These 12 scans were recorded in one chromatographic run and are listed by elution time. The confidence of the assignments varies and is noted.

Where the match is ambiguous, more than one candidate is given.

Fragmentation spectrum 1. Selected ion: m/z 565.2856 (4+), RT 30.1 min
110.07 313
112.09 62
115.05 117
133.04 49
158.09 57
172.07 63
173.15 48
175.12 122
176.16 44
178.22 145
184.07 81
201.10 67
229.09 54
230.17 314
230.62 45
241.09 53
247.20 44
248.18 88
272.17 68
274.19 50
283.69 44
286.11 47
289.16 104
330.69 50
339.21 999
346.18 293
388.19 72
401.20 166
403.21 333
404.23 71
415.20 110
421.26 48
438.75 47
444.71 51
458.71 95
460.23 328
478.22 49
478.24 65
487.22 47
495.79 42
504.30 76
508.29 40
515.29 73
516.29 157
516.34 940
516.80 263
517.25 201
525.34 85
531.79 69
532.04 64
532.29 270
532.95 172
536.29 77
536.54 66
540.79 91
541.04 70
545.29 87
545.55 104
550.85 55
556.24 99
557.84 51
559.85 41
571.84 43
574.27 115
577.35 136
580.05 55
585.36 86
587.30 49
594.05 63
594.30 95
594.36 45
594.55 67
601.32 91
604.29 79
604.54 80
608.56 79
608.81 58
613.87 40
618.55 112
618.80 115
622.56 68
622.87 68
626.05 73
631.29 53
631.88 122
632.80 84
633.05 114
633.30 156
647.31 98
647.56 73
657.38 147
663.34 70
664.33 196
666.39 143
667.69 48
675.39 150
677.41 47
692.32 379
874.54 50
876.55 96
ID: [TMT6plex]-SSQC[Carbamidomethyl]HSGSS[Phospho]PK[TMT6plex]GSGK[TMT6plex] - good or [TMT6plex]-SSQC[Carbamidomethyl]HSGS[Phospho]SPK[TMT6plex]GSGK[TMT6plex] - speculative
Too few site-determining ions to place the modification firmly.
Modifications: a TMT 6/10/11-plex tag on the N-terminus, carbamidomethylation on C4, phosphorylation on S9, a TMT 6/10/11-plex tag on K11 and a TMT 6/10/11-plex tag on K15
Bond coverage: 8 of 14
Species: Mus musculus
Identified fragments, assuming the first:
110.07  H immonium
133.04  C(cam) immonium
230.17  tag ion
404.23  b2
415.20  b5++
458.71  b6++
478.22  b7-H2O++
487.22  b7++
504.30  a3
516.34  y6++
532.29  b3
540.79  precursor-H3PO4++++
541.04  precursor-H3PO4++++ 13C
550.85  y7-H3PO4++
577.35  y4
594.36  y8-H3PO4++
622.87  y9-H3PO4++
664.33  a4
666.39  y10-H3PO4++
692.32  b4

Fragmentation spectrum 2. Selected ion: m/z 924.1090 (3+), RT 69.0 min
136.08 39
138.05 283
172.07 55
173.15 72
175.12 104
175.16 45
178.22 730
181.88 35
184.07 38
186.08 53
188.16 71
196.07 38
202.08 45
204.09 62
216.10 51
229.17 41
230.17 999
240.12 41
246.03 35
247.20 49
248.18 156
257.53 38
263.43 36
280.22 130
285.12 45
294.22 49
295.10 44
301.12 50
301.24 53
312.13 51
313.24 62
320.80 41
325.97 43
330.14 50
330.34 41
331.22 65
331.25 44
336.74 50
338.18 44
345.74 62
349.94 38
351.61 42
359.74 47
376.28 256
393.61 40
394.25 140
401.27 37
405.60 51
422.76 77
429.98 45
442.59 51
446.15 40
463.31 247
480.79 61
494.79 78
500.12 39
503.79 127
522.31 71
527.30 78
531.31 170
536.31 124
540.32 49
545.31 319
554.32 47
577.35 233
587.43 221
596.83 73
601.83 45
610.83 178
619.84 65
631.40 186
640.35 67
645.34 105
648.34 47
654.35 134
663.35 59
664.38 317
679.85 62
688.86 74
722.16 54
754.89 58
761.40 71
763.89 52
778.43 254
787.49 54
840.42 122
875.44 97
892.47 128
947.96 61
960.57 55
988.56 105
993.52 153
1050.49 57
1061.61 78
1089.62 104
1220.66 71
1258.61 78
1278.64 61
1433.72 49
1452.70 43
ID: [TMT6plex]-K[TMT6plex]MS[Phospho]GGSTMSSGGGNTNNSNSK[TMT6plex] - good
Modifications: a TMT 6/10/11-plex tag on the N-terminus, a TMT 6/10/11-plex tag on K1, phosphorylation on S3 and a TMT 6/10/11-plex tag on K21
Bond coverage: 10 of 20
Species: Mus musculus
Identified fragments:
172.07  internal GGG
184.07  internal GGS-H2O
202.08  internal GGS
230.17  tag ion
294.22  b1++
312.13  internal NTN-H2O
330.14  internal NTN
359.74  b2++
376.28  y1
394.25  b3-H3PO4++
422.76  b4-H3PO4++
463.31  y2
494.79  b6-H3PO4++
545.31  b7-H3PO4++
577.35  y3
587.43  b1
610.83  b8-H3PO4++
654.35  b9-H3PO4++
664.38  y4
754.89  b12-H3PO4++
761.40  y5-NH3
778.43  y5
787.49  b3-H3PO4
840.42  b14-H3PO4++
875.44  y6-NH3
892.47  y6
947.96  b16-H3PO4++
988.56  b6-H3PO4
993.52  y7
1089.62  b7-H3PO4
1220.66  b8-H3PO4
1452.70  y13

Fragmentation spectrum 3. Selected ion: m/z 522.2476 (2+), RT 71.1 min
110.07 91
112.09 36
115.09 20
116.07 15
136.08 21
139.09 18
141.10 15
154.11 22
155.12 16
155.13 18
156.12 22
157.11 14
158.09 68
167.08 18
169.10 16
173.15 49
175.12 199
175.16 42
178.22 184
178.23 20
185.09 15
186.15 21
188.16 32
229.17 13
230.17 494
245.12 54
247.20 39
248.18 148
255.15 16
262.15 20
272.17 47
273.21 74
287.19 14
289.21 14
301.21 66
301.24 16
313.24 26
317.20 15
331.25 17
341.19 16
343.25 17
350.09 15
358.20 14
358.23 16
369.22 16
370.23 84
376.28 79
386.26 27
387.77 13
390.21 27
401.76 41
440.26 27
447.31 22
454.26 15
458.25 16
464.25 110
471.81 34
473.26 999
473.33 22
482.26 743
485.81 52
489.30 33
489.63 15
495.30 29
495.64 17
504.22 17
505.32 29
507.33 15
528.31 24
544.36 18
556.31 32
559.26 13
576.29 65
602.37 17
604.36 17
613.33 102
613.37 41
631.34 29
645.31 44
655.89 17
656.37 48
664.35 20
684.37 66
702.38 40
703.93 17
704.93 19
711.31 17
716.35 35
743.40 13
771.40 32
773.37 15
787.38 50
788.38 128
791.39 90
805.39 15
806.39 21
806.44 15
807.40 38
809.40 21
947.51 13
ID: [TMT6plex]-AS[Phospho]WGASR - firm
Modifications: a TMT 6/10/11-plex tag on the N-terminus and phosphorylation on S2
Bond coverage: 6 of 6
Species: Mus musculus
Identified fragments:
112.09  R-NH3 immonium
157.11  y1-H2O
158.09  y1-NH3
175.12  y1
230.17  tag ion
245.12  y2-NH3
262.15  y2
273.21  a1
301.21  b1
370.23  b2-H3PO4
390.21  y4
473.26  precursor-H3PO4++
556.31  b3-H3PO4
559.26  y5-NH3
576.29  y5
613.33  b4-H3PO4
645.31  y6-H3PO4
684.37  b5-H3PO4
711.31  b4
771.40  b6-H3PO4

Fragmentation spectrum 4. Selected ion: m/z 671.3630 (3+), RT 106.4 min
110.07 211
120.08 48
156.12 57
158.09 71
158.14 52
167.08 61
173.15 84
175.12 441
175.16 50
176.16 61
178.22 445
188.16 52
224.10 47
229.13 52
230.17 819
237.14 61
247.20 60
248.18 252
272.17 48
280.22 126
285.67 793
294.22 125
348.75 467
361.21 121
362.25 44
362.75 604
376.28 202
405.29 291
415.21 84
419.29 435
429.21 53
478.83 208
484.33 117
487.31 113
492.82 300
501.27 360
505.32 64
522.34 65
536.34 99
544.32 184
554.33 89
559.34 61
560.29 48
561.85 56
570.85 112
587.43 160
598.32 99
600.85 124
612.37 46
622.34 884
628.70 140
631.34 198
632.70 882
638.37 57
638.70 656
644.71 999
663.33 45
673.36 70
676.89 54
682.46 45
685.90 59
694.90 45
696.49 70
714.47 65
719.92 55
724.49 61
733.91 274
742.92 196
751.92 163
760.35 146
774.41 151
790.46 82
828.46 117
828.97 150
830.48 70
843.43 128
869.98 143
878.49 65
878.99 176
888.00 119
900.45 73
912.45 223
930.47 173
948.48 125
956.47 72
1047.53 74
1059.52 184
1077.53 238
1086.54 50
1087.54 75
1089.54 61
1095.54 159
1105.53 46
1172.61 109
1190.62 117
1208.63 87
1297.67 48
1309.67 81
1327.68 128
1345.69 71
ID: [TMT6plex]-K[TMT6plex]HLFSS[Phospho]TENLAAR - firm
Modifications: a TMT 6/10/11-plex tag on the N-terminus, a TMT 6/10/11-plex tag on K1 and phosphorylation on S6
Bond coverage: 9 of 12
Species: Mus musculus
Identified fragments:
110.07  H immonium
120.08  F immonium
158.09  y1-NH3
175.12  y1
229.13  y2-NH3
230.17  tag ion
294.22  b1++
362.75  b2++
419.29  b3++
492.82  b4++
536.34  b5++
544.32  y5
570.85  b6-H3PO4++
587.43  b1
638.70  precursor-H3PO4+++
673.36  y6
685.90  b8-H3PO4++
696.49  a2
724.49  b2
742.92  b9-H3PO4++
774.41  y7
843.43  y8-H3PO4
930.47  y9-H3PO4
1077.53  y10-H3PO4
1190.62  y11-H3PO4
1327.68  y12-H3PO4

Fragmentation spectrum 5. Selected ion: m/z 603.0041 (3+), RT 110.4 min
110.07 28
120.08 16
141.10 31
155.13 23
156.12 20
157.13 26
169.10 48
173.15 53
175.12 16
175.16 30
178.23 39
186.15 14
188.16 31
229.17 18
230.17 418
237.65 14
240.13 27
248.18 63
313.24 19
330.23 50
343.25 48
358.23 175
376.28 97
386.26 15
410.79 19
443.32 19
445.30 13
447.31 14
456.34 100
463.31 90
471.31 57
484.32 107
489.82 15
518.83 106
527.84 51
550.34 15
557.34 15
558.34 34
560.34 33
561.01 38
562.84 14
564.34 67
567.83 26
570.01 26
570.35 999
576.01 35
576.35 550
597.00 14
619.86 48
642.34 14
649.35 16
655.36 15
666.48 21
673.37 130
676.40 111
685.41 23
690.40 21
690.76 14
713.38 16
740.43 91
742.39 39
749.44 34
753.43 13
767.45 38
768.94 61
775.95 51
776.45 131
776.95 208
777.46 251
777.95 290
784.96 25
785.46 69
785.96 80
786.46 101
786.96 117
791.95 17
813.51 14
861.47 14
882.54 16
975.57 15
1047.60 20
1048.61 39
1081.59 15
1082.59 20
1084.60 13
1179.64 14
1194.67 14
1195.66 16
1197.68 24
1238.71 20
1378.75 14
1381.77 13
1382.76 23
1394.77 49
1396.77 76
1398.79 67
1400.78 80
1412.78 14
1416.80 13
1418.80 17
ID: [TMT6plex]-QLSDS[Phospho]FK[TMT6plex]SK[TMT6plex] - firm
Modifications: a TMT 6/10/11-plex tag on the N-terminus, phosphorylation on S5, a TMT 6/10/11-plex tag on K7 and a TMT 6/10/11-plex tag on K9
Bond coverage: 8 of 8
Species: Mus musculus
Identified fragments:
120.08  F immonium
230.17  tag ion
330.23  a1
358.23  b1
376.28  y1
410.79  y3++
443.32  a2
445.30  y2-H2O
463.31  y2
471.31  b2
484.32  y4++
518.83  y5-H3PO4++
558.34  b3
570.35  precursor-H3PO4+++
576.35  y6-H3PO4++
597.00  precursor-H2O+++
619.86  y7-H3PO4++
655.36  b4-H2O
673.37  b4
676.40  y8-H3PO4++
742.39  b5-H3PO4
1238.71  y7-H3PO4

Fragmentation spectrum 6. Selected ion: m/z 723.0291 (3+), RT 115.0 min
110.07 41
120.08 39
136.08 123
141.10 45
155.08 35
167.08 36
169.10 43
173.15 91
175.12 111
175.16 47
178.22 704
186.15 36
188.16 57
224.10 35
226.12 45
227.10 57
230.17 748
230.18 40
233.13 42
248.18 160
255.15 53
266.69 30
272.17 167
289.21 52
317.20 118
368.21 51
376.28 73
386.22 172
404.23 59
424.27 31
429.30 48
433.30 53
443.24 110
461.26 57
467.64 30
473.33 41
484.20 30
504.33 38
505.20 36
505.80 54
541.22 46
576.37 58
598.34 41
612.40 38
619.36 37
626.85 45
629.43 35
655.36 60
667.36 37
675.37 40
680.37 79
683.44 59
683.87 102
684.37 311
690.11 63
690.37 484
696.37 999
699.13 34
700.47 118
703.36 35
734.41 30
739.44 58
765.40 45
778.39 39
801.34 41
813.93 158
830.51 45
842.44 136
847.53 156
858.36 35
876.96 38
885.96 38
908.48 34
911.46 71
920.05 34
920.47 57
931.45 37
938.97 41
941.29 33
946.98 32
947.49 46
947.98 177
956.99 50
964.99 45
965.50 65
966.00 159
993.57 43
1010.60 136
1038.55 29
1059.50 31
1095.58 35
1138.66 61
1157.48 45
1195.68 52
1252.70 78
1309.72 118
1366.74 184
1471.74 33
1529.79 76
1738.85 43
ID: [TMT6plex]-SS[Phospho]GPYGGGGQYFAK[TMT6plex]PR - good
Modifications: a TMT 6/10/11-plex tag on the N-terminus, phosphorylation on S2 and a TMT 6/10/11-plex tag on K14
Bond coverage: 15 of 15
Species: Mus musculus
Identified fragments:
120.08  F immonium
136.08  Y immonium
155.08  internal GP
175.12  y1
230.17  tag ion
255.15  y2-NH3
272.17  y2
289.21  a1
317.20  b1
386.22  b2-H3PO4
424.27  y5++
429.30  internal AK[TMT6plex]
443.24  b3-H3PO4
484.20  b2
505.80  y6++
541.22  b3
576.37  internal FAK[TMT6plex]
598.34  y8++
612.40  y3-NH3
626.85  y9++
629.43  y3
655.36  y10++
675.37  y11-NH3++
683.44  y4-NH3
683.87  y11++
690.37  precursor-H3PO4+++
700.47  y4
703.36  b5-H3PO4
739.44  internal YFAK[TMT6plex]
765.40  y12++
801.34  b5
813.93  y13++
830.51  y5-NH3
842.44  y14++
847.53  y5
858.36  b6
876.96  y15-H3PO4++
931.45  b9-H3PO4
993.57  y6-NH3
1010.60  y6
1059.50  b10-H3PO4
1138.66  y7
1157.48  b10
1195.68  y8
1252.70  y9
1309.72  y10
1366.74  y11

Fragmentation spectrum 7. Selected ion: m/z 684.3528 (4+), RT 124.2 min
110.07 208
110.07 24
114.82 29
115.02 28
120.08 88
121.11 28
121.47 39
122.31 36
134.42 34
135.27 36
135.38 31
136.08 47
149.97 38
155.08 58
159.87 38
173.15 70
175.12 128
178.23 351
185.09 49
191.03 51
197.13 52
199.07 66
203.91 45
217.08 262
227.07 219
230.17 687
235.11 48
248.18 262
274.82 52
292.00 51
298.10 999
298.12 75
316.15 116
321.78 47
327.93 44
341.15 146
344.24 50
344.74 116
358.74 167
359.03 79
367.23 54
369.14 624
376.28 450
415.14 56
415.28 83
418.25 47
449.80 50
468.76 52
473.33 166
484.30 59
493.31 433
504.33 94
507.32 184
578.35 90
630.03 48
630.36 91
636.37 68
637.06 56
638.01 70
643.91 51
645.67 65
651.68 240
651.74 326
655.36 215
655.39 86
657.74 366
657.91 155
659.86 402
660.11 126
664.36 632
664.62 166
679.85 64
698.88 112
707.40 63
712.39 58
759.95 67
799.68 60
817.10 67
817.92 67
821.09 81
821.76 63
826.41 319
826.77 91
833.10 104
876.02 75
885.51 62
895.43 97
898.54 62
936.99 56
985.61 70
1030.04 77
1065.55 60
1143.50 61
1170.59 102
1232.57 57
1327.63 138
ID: [TMT6plex]-K[TMT6plex]EIS[Phospho]SPARPC[Carbamidomethyl]SFEEAMK[TMT6plex] - tentative or [TMT6plex]-K[TMT6plex]EISS[Phospho]PARPC[Carbamidomethyl]SFEEAMK[TMT6plex] - tentative
Too few site-determining ions to place the modification firmly.
Species: Mus musculus
Identified fragments, assuming the first:
120.08  F immonium
230.17  tag ion
358.74  b2++
376.28  y1
415.28  b3++
449.80  b4-H3PO4++
493.31  b5-H3PO4++
507.32  y2
578.35  y3
659.86  precursor-H3PO4++++
660.11  precursor-H3PO4++++ 13C
679.85  precursor-H2O++++
707.40  y4
826.41  y12++
985.61  b5-H3PO4
1030.04  b14-H3PO4++
1065.55  b15-H3PO4++
1327.63  y9

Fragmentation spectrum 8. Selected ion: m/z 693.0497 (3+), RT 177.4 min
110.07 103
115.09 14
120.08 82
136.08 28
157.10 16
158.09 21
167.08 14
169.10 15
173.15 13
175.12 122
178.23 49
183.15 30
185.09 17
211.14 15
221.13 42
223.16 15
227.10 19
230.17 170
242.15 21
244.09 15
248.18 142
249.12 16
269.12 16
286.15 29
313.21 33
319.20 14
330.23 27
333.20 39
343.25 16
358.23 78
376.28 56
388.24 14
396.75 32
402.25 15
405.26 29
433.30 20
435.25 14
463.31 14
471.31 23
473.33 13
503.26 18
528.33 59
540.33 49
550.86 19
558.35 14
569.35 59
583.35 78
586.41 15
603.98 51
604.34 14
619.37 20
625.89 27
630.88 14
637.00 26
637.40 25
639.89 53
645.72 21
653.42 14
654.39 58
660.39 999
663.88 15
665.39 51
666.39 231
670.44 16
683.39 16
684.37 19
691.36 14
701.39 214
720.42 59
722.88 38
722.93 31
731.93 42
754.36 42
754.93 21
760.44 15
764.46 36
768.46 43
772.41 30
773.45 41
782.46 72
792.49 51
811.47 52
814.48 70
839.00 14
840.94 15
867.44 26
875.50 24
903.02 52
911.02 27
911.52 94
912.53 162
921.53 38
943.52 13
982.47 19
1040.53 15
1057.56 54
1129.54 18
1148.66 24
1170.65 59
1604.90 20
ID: [TMT6plex]-QLS[Phospho]LRLNELPSTLQR - firm
Modifications: a TMT 6/10/11-plex tag on the N-terminus and phosphorylation on S3
Bond coverage: 11 of 14
Species: Mus musculus
Identified fragments:
157.10  internal PS-CO
158.09  y1-NH3
167.08  internal PS-H2O
175.12  y1
183.15  internal LP-CO
185.09  internal PS
211.14  internal LP
230.17  tag ion
242.15  internal LQ
244.09  internal NE
286.15  y2-NH3
330.23  a1
358.23  b1
405.26  b5-H3PO4++
471.31  b2
540.33  b3-H3PO4
583.35  b8-H3PO4++
604.34  y5
639.89  b9-H3PO4++
653.42  b4-H3PO4
660.39  precursor-H3PO4+++
663.88  y11++
683.39  y6-H2O
684.37  y6-NH3
701.39  y6
720.42  y12++
731.93  b11-H3PO4++
754.93  y13-H3PO4++
772.41  b11-NH3++
782.46  b12-H3PO4++
811.47  y14-H3PO4++
814.48  y7
839.00  b13-H3PO4++
903.02  b14-H3PO4++
943.52  y8
1040.53  y9-NH3
1057.56  y9
1170.65  y10

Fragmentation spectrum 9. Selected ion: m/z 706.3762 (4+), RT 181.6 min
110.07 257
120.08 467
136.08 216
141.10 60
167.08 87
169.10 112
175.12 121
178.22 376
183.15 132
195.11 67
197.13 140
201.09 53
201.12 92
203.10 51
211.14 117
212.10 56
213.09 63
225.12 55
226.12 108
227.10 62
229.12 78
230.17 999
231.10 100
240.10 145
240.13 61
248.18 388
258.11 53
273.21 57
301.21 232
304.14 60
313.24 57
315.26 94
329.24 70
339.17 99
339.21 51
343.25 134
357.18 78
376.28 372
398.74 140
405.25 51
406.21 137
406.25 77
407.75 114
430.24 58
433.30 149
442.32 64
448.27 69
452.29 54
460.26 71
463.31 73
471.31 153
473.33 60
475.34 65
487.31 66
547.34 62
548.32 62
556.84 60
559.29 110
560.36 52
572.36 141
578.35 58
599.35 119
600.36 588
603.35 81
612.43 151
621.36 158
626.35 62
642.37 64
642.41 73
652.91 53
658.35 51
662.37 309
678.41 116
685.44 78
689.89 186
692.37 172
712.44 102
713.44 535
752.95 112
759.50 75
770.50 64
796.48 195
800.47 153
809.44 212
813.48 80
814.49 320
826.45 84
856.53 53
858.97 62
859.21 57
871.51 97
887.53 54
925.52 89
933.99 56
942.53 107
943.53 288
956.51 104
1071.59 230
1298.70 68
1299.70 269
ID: [TMT6plex]-AFVDFFSQC[Carbamidomethyl]LHEEYK[TMT6plex]SK[TMT6plex] - firm
Modifications: a TMT 6/10/11-plex tag on the N-terminus, carbamidomethylation on C9, a TMT 6/10/11-plex tag on K15 and a TMT 6/10/11-plex tag on K17
Bond coverage: 12 of 16
Species: Mus musculus
Identified fragments:
110.07  H immonium
120.08  F immonium
136.08  Y immonium
230.17  tag ion
273.21  a1
301.21  b1
376.28  y1
448.27  b2
460.26  y7+++
463.31  y2
547.34  b3
548.32  y5-NH3++
556.84  y5++
621.36  y6++
662.37  b4
689.89  y7++
809.44  b5
826.45  y9++
933.99  y11++
956.51  b6

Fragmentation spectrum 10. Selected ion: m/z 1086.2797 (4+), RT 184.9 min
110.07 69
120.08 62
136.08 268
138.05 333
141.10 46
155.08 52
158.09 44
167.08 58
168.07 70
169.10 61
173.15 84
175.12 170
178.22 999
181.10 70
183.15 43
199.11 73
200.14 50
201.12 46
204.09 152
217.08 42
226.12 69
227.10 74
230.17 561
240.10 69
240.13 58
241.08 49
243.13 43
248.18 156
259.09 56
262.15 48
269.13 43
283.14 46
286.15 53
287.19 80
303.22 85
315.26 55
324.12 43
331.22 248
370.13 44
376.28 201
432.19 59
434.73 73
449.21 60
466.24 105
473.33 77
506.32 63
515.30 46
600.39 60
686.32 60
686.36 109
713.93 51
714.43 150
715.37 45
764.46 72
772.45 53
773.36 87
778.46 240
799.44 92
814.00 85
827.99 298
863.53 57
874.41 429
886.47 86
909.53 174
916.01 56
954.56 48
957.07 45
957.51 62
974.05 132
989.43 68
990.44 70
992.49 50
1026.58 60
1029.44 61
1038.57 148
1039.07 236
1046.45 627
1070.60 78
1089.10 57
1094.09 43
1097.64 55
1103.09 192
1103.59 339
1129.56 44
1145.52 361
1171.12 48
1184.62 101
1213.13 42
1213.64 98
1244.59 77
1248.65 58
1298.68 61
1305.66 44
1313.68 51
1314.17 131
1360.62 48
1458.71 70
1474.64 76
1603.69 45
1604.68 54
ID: [TMT6plex]-TPEELSAIK[TMT6plex]QVYEEEYGSNLEDDVVGDTSGYYQR - firm
Modifications: a TMT 6/10/11-plex tag on the N-terminus and a TMT 6/10/11-plex tag on K9
Bond coverage: 27 of 33
Species: Mus musculus
Identified fragments:
136.08  Y immonium
158.09  y1-NH3
175.12  y1
199.11  internal PE-CO
201.12  internal LS
217.08  internal DT
227.10  internal PE
230.17  tag ion
241.08  internal EE-H2O
243.13  internal EL
259.09  internal EE
286.15  y2-NH3
303.22  a1
331.22  b1
449.21  y3-NH3
466.24  y3
686.32  y5
686.36  b4
714.43  b9++
773.36  y6
778.46  b10++
799.44  b5
827.99  b11++
874.41  y7
886.47  b6
909.53  b12++
957.51  b7
974.05  b13++
989.43  y8
990.44  y8 13C
1038.57  b14++
1039.07  b14++ 13C
1046.45  y9
1070.60  b8
1094.09  b15-H2O++
1103.09  b15++
1103.59  b15++ 13C
1145.52  y10
1184.62  b16++
1213.13  b17++
1213.64  b17++ 13C
1244.59  y11
1313.68  b19++
1314.17  b19++ 13C
1474.64  y13
1603.69  y14

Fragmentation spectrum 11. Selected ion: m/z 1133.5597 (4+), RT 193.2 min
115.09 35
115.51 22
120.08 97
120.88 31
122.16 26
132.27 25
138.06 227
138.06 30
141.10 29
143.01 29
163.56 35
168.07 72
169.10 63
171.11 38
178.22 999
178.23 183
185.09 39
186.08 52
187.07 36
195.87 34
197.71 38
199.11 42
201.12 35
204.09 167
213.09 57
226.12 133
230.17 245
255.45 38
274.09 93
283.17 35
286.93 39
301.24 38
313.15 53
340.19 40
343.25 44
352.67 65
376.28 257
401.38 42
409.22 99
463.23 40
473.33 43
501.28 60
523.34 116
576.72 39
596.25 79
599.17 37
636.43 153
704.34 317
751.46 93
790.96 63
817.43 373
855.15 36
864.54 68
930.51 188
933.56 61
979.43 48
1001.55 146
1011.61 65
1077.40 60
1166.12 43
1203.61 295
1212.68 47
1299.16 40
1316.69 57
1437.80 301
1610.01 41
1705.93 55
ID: [TMT6plex]-SSANDLLASDIFASEPPGQM[Oxidation]S[Phospho]PTGQPAVPQSNFLDLFK[TMT6plex] - fair or [TMT6plex]-SSANDLLASDIFAS[Phospho]EPPGQM[Oxidation]SPTGQPAVPQSNFLDLFK[TMT6plex] - speculative or [TMT6plex]-SSANDLLASDIFASEPPGQM[Oxidation]SPT[Phospho]GQPAVPQSNFLDLFK[TMT6plex] - speculative
Too few site-determining ions to place the modification firmly.
Species: Mus musculus
Identified fragments, assuming the first:
120.08  F immonium
230.17  tag ion
313.15  internal PQS
376.28  y1
523.34  y2
636.43  y3
704.34  b5
751.46  y4
817.43  b6
864.54  y5
930.51  b7
1001.55  b8
1011.61  y6
1203.61  b10
1212.68  y8
1316.69  b11
1437.80  y10

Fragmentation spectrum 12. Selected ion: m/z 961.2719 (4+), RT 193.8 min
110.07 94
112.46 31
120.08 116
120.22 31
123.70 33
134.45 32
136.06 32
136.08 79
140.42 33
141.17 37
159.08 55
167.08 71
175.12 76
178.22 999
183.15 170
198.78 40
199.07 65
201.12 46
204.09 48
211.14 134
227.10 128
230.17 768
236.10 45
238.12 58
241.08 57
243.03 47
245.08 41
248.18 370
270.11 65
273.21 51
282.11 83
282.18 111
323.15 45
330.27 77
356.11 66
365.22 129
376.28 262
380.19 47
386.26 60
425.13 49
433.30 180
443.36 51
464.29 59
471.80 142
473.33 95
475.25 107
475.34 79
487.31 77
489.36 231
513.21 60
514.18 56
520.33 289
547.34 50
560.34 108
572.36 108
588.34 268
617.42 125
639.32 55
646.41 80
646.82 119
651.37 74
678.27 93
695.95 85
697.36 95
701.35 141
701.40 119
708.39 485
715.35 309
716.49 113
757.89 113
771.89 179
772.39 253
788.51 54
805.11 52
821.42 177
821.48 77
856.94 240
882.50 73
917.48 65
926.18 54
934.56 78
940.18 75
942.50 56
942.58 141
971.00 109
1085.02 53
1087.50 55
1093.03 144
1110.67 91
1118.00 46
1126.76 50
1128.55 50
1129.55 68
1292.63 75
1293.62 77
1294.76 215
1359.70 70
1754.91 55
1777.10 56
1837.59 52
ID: [TMT6plex]-MNIPSTS[Phospho]PWSVPLPLATVFTVPSPAPEVQLK[TMT6plex] - tentative or [TMT6plex]-MNIPS[Phospho]TSPWSVPLPLATVFTVPSPAPEVQLK[TMT6plex] - speculative or [TMT6plex]-MNIPST[Phospho]SPWSVPLPLATVFTVPSPAPEVQLK[TMT6plex] - speculative
Too few site-determining ions to place the modification firmly.
Species: Mus musculus
Identified fragments, assuming the first:
120.08  F immonium
230.17  tag ion
376.28  y1
471.80  y6++
475.25  b2
489.36  y2
560.34  a3
588.34  b3
617.42  y3
716.49  y4
821.48  y13++
942.50  b7-H3PO4
942.58  y6
1110.67  y8
1294.76  y10

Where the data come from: Sample species: Mus musculus. The sample: strain: mouse embryonic fibroblasts; material: cells; medium: 25 mM glucose medium; extract: Fe-NTA phosphopeptide enrichment; mixed genotypes: IRE1 knockout and IRE1 knockout with IRE1-HA re-expression. Proteolysis: trypsin. Instrument = Orbitrap Fusion Lumos; fragmentation = HCD.